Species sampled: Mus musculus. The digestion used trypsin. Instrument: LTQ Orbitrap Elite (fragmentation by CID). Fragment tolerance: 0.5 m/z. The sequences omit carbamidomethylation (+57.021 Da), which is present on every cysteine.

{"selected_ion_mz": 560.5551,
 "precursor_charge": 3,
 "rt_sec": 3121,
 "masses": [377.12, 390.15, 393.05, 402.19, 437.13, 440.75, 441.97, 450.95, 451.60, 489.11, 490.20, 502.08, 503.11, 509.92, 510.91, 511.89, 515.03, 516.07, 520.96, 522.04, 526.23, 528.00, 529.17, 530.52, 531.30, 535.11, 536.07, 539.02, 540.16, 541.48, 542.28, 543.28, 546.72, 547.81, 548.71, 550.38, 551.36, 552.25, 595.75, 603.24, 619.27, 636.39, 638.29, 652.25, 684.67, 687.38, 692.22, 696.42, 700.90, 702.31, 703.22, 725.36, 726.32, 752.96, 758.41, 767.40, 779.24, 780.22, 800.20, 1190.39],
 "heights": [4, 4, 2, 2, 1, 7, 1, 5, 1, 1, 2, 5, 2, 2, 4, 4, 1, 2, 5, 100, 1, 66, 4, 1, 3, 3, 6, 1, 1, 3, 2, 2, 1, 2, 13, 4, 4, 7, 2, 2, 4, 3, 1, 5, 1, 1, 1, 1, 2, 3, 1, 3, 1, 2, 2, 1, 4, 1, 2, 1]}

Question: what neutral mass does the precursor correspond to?
First m/z − 1.00728, then × 3: 1678.643 Da.

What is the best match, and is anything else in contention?
T[Phospho]PEDGGYTCEITEK (confidence 98%)

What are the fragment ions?
y3 = 377.12, y4 = 490.20, y5 = 619.27, y6 = 779.24, y7(2+) = 440.75, b7 = 800.20, b9(2+) = 531.30, b10(2+) = 595.75, b11(2+) = 652.25, b7-98 = 702.31, y8(2+) or b9-18(2+) = 522.04, prec-98(3+) = 528.00, b7-98 iso1 = 703.22, y6 iso1 = 780.22

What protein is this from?
Microtubule-associated protein 1B (Map1b, P14873), residues 1928 to 1941.

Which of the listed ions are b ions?
b7, b9, b10 and b11.

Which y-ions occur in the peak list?
y3, y4, y5, y6 and y7.